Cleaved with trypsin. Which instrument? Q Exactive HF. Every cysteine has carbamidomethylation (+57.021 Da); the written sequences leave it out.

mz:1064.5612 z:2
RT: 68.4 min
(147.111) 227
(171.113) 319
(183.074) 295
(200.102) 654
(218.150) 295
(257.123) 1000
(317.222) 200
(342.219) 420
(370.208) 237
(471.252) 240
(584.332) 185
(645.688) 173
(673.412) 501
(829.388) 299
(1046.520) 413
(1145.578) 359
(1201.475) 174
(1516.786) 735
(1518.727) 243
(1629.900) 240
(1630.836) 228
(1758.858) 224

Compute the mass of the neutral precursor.
Result 2127.108 Da; calc: (m/z − 1.00728) × 2.

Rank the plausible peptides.
AQGIEIGNSLVEEDKLDVAK (99%)

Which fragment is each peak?
147.111 y1+ | 171.113 GI internal | 183.074 b2-NH3+ | 200.102 b2+ | 218.150 y2+ | 257.123 b3+ | 317.222 y3+ | 370.208 b4+ | 673.412 y6+ | 1046.520 y9+ | 1516.786 y14+ | 1629.900 y15+

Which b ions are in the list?
b2, b3 and b4.